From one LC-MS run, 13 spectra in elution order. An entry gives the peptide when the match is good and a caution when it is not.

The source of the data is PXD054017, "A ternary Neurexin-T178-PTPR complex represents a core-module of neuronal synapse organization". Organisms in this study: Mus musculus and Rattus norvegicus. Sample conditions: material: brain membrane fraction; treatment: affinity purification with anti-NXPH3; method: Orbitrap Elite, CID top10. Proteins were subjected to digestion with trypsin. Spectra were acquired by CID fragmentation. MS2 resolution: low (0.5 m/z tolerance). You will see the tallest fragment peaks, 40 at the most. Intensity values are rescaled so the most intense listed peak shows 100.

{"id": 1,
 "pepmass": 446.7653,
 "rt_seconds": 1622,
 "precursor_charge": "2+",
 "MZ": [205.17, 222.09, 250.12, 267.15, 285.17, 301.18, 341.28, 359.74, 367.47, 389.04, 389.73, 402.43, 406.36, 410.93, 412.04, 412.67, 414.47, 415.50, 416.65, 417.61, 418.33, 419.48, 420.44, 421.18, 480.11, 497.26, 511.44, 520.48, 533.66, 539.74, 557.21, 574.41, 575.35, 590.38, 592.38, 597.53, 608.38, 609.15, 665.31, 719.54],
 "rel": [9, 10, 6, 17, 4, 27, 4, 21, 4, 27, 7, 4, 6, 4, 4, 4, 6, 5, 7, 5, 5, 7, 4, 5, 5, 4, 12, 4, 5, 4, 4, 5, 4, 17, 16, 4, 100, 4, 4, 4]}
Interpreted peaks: y3 (301.18) | y5 (511.44) | y6 (608.38) | b2 (285.17) | b5 (592.38) | y6-H2O (590.38) | b2-H2O (267.15) | b5-H2O (574.41)
ID: K(fo)QPPLPGK [60%] or (fo)-KQPPLPGK [30%]
The doubt is over which residue is modified.

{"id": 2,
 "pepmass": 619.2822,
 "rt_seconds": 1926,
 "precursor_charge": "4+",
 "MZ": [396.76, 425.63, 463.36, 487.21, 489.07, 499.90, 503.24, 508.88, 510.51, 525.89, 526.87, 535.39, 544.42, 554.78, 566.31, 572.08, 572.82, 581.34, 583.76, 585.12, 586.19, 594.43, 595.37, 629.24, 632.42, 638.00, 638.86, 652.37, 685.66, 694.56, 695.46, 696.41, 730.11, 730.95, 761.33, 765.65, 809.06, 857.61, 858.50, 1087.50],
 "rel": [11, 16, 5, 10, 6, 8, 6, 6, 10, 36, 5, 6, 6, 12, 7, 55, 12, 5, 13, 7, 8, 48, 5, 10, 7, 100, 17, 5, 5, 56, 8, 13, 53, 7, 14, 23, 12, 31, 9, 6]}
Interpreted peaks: y4 (489.07) | y9(2+) (525.89) | y10(2+) (594.43) | y11(2+) (638.00) | y11(3+) (425.63) | y12(2+) (694.56) | y12(3+) (463.36) | y13(2+) (730.11) | y13(3+) (487.21) | y14(2+) (765.65) | y15(2+) (809.06) | y16(2+) (857.61) | y16(3+) (572.08) | y19(3+) (696.41) | b5 (503.24) | b6 (632.42) | b7 (761.33) | b10(2+) (508.88) | b11 (1087.50) | b11(2+) (544.42) | b11-H2O(2+) (535.39) | y11-NH3(2+) or y11-H2O(2+) (629.24)
ID: GSDKDEEPSAALSHGQGYRPC(cam)GR [99%]

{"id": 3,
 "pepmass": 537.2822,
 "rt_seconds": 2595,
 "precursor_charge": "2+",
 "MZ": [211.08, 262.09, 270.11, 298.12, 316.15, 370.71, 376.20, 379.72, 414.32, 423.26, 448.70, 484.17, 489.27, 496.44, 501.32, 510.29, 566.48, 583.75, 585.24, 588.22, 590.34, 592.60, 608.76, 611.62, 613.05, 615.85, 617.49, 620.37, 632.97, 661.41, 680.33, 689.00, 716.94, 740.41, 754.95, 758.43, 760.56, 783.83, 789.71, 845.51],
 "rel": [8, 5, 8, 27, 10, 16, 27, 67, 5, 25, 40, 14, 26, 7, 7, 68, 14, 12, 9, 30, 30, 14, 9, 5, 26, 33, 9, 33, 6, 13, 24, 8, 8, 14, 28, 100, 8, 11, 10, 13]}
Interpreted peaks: y2 (262.09) | y3 (376.20) | y4 (489.27) | y5 (590.34) | y6 (661.41) | y7 (758.43) | y7(2+) (379.72) | y8 (845.51) | y8(2+) (423.26) | b3 (316.15) | b5 (484.17) | b6 (585.24) | y7-H2O (740.41) | y8-H2O(2+) (414.32) | b2-H2O (211.08) | b3-H2O (298.12) | b7-H2O (680.33)
ID: LN(deam)SPATLNSR [98%]

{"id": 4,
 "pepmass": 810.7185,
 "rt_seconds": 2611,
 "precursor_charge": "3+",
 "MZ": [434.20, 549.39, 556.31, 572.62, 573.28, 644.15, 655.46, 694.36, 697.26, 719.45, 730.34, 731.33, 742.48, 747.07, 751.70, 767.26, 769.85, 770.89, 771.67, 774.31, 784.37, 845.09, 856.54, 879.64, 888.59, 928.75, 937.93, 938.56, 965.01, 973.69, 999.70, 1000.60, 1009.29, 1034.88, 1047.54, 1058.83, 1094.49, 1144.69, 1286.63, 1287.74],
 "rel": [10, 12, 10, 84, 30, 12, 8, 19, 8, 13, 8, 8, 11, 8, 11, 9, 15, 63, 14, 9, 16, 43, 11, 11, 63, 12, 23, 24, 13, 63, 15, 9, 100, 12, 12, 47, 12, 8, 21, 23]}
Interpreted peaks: y4 (434.20) | y5 (549.39) | y7 (719.45) | y10 (1047.54) | y11 (1144.69) | y16(2+) (845.09) | y17(2+) (888.59) | y18(2+) (937.93) | y19(2+) (973.69) | y20(2+) (1009.29) | y21(2+) (1058.83) | y22(2+) (1094.49) | b7 (556.31) | b8 (655.46) | b9 (742.48) | b14 (1286.63) | b14(2+) (644.15) | b18(2+) (856.54) | b22(2+) (1034.88) | y17-H2O(2+) (879.64)
ID: DGAAVAAVSADRDSPPC(cam)AGLN(deam)ATSR [95%]

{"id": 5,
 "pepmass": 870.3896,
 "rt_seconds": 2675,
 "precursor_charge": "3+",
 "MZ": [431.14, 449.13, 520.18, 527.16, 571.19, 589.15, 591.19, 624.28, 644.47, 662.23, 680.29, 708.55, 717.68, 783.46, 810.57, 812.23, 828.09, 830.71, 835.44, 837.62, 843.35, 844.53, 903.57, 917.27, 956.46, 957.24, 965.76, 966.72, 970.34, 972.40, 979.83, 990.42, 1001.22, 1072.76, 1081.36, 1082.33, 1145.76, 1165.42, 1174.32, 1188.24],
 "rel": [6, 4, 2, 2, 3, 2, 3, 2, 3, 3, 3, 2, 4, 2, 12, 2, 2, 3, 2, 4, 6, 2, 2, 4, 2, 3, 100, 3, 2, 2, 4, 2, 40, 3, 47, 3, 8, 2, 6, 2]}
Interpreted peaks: y9 (835.44) | y15(2+) (717.68) | y19(2+) (917.27) | y20(2+) (965.76) | y21(2+) (1001.22) | y22(2+) (1081.36) | y23(2+) (1145.76) | b4 (449.13) | b6 (680.29) | b9 (990.42) | b4-H2O (431.14) | b5-H2O (591.19) | b6-H2O (662.23) | y17(2+) or b16-H2O(2+) (810.57)
ID: (fo)-M(ox)SGEC(cam)APNVSVSVSTSHTTISGGGSR [20%] or M(ox)S(fo)GEC(cam)APNVSVSVSTSHTTISGGGSR [20%]
The doubt is over which residue is modified.

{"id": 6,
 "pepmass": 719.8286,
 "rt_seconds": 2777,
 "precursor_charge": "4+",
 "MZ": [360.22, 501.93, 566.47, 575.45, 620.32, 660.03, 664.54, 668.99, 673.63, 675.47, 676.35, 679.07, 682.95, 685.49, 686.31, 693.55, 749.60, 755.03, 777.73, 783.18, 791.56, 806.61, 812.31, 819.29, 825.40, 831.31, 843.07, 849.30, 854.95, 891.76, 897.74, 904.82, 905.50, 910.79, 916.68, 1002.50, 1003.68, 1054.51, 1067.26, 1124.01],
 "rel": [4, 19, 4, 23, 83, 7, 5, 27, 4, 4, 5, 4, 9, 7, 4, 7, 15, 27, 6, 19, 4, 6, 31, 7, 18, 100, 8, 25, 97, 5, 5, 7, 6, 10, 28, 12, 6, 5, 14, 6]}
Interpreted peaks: y6 (675.47) | y8 (905.50) | y9 (1002.50) | y9(2+) (501.93) | y10(2+) (575.45) | y13(2+) (755.03) | y18(3+) (682.95) | y19(2+) (1067.26) | y20(3+) (749.60) | y21(3+) (783.18) | y23(3+) (825.40) | b9 (831.31) | b13(2+) (620.32) | y24-H2O(3+) or y24-NH3(3+) (843.07) | y26(3+) or b26(3+) (910.79) | y9+i (1003.68)
ID: M(ox)GQAGS(-h2o)TISNSHAQPFDFPDDSQNAKK [25%] or M(ox)GQAGST(-h2o)ISNSHAQPFDFPDDSQNAKK [25%] or M(ox)GQAGSTISNS(-h2o)HAQPFDFPDDSQNAKK [20%] or M(ox)GQAGSTIS(-h2o)NSHAQPFDFPDDSQNAKK [10%]
The doubt is over which residue is modified.

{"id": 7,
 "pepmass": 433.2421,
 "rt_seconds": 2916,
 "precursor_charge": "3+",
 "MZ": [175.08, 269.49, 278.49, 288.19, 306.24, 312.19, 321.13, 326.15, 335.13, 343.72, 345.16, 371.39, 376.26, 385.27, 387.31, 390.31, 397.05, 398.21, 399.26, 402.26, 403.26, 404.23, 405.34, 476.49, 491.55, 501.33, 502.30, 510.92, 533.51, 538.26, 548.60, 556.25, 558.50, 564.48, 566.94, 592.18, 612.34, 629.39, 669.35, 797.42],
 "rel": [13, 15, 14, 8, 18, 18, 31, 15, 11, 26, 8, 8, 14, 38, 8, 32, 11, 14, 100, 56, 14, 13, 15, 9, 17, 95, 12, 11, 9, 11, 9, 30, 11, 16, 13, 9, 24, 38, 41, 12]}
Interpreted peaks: y1 (175.08) | y2 (288.19) | y3 (402.26) | y4 (501.33) | y5 (629.39) | y9(2+) (566.94) | b4 (556.25) | b5 (669.35) | b5(2+) (335.13) | b6 (797.42) | b6(2+) (399.26) | y3-NH3 (385.27) | y5-NH3 (612.34) | b4-H2O (538.26) | b5-H2O(2+) (326.15) | b6-H2O(2+) (390.31) | y3+i (403.26) | y4+i (502.30)
ID: (fo)-HRFSLQVNIR [80%] or HRFS(fo)LQVNIR [5%]
The doubt is over which residue is modified.

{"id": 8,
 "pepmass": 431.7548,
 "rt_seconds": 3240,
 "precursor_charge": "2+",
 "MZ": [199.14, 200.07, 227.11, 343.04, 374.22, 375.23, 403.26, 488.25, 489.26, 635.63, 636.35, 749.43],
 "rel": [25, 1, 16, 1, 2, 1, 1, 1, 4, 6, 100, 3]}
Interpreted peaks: -
ID: not identified

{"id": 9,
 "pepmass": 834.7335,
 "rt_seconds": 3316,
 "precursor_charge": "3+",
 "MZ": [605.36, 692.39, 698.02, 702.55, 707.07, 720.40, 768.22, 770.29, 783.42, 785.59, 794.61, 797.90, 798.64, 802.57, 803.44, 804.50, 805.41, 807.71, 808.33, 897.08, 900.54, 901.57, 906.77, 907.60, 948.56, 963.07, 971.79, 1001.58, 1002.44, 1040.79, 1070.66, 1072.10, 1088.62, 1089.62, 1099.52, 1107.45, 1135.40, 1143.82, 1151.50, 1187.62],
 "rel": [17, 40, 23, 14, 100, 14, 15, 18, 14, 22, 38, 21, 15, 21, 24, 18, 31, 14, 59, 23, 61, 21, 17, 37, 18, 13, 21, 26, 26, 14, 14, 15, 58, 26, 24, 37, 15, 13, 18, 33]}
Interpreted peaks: y6 (605.36) | y7 (692.39) | y8 (805.41) | y16(2+) (798.64) | y19(2+) (948.56) | b8 (808.33) | b11 (1107.45) | b14(2+) (698.02) | b22(2+) (1099.52) | b18-H2O(2+) (897.08)
ID: M(ox)SGDLSSNVTVSVTSS(fo)TISSNVASK [10%] or M(ox)SGDLSSNVTVSVTS(fo)STISSNVASK [10%] or M(ox)SGDLSSNVTVS(fo)VTSSTISSNVASK [10%] or M(ox)SGDLSSNVTVSVT(fo)SSTISSNVASK [5%]
The doubt is over which residue is modified.

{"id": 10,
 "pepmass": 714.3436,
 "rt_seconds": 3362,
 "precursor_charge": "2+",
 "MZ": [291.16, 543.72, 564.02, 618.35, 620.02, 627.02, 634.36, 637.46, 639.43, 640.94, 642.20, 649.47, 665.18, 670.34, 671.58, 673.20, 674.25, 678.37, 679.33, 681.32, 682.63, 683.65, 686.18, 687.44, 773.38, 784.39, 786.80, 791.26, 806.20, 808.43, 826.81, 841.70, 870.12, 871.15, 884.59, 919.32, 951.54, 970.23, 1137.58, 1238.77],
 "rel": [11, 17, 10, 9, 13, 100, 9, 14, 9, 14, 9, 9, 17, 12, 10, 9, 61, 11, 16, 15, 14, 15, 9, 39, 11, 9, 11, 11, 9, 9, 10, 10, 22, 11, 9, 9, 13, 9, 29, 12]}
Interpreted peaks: y3 (291.16) | y6 (637.46) | y7 (784.39) | b9 (951.54) | b11 (1137.58) | b12 (1238.77) | b8-H2O (773.38)
ID: LVGVSSTFC(cam)SVTGN [90%]

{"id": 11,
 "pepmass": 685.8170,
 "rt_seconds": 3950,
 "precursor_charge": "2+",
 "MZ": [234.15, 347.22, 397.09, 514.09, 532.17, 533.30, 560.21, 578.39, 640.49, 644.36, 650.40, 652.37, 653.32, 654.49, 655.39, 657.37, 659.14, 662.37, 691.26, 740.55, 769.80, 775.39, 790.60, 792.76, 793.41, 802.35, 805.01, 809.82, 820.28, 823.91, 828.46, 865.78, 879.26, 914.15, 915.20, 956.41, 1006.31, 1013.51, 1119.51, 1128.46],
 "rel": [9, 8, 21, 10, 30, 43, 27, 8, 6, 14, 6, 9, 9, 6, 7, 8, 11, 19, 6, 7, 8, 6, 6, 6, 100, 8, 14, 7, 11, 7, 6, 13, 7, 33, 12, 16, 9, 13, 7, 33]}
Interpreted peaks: y2 (234.15) | y3 (347.22) | y4 (533.30) | y5 (662.37) | y6 (793.41) | y7 (956.41) | y8 (1013.51) | y9 (1128.46) | b5 (578.39) | y5-H2O (644.36) | y6-H2O (775.39) | b4-H2O (397.09) | b5-H2O (560.21) | b6-H2O (691.26) | b7-H2O (820.28) | b8-H2O (1006.31) | b9-H2O (1119.51)
ID: ELN(deam)GYMEWISK [99%]

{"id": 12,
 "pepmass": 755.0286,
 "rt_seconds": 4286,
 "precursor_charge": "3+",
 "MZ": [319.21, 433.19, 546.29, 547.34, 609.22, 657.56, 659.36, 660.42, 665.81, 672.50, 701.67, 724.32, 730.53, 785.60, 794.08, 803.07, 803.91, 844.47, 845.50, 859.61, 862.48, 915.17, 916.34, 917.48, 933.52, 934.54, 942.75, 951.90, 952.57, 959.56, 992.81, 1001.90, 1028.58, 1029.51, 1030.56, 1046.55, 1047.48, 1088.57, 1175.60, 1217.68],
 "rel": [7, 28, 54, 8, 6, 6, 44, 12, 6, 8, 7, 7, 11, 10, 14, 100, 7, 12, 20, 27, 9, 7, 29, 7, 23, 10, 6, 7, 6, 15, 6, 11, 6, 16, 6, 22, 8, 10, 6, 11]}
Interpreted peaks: y3 (319.21) | y4 (433.19) | y5 (546.29) | y6 (659.36) | y7 (730.53) | y8 (844.47) | y9 (959.56) | y10 (1088.57) | y11 (1217.68) | y11(2+) (609.22) | y12(2+) (665.81) | y18(2+) (951.90) | y19(2+) (1001.90) | b8 (862.48) | b9 (933.52) | b10 (1046.55) | b11 (1175.60) | b15(2+) (803.07) | b16(2+) (859.61) | b8-NH3 (845.50) | b10-H2O (1028.58) | b10-NH3 (1029.51) | b15-H2O(2+) (794.08) | b17(2+) or b9-NH3 (916.34) | y5+i (547.34) | y6+i (660.42) | b9+i (934.54) | b10+i (1047.48)
ID: FNVGTDDIAIEES(fo)NAIINDGK [90%]

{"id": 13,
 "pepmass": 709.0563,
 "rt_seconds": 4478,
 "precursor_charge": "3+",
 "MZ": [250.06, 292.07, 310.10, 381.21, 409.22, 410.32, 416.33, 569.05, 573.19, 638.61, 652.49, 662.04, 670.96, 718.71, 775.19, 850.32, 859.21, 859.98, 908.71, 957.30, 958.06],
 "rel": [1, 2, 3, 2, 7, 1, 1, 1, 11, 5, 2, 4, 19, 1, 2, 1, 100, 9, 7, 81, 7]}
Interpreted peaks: y4 (416.33) | y6 (652.49) | y12(2+) (662.04) | y14(2+) (775.19) | y16(2+) (859.21) | y16(3+) (573.19) | y17(2+) (908.71) | y18(2+) (957.30) | y18(3+) (638.61) | y19(3+) (670.96) | b3 (310.10) | b4 (409.22) | b3-H2O (292.07) | a4 (381.21) | b4+i (410.32)
ID: DPPVPALLWAQEVGHVLAGR [90%]